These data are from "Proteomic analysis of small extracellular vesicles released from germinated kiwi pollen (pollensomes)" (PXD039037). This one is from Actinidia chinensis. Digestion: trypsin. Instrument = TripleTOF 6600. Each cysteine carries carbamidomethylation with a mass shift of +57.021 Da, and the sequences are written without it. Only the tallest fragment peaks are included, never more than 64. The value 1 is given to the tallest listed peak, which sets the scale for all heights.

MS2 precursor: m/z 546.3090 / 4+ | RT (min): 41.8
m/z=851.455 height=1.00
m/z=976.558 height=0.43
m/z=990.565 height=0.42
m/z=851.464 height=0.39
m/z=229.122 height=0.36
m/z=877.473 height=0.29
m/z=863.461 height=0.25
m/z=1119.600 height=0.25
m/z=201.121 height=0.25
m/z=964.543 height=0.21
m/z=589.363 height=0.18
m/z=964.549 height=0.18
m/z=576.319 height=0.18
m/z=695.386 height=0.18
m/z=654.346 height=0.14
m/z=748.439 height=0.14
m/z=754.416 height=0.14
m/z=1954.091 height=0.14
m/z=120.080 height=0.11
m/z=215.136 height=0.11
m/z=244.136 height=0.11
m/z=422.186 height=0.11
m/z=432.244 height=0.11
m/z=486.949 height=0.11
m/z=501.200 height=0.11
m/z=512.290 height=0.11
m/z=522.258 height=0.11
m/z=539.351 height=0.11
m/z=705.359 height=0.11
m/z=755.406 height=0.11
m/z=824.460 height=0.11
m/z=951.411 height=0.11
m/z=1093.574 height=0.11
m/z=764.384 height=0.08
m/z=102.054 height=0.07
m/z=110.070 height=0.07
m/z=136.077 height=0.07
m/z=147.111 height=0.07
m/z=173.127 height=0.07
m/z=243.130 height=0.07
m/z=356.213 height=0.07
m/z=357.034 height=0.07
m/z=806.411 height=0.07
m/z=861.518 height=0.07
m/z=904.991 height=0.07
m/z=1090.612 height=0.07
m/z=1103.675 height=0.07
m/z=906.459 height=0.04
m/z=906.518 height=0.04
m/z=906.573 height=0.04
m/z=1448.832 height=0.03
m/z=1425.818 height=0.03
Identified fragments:
147.111  y1
512.290  y4
754.416  y6
851.464  y7
964.543  y8
1093.574  y9
1954.091  y17
229.122  b2
863.461  b8
976.558  b9
201.121  a2
576.319  PIEHV internal
705.359  PIEHVE internal
102.054  imm. E
110.070  imm. H
Proposed peptide: VEIAHIAELIELPIEHVEK
Reliability: near certain
Formula: C100H164N24O30
Theoretical neutral mass: 2181.2045 Da
Error: +1.1 ppm
Share of listed intensity explained: 37%
Backbone bonds with an ion: 9 of 18
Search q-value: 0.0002
Observed mass: 2181.207 Da
Order taken from the database: V1-E2, I3-E8, I14-E15, H16-E18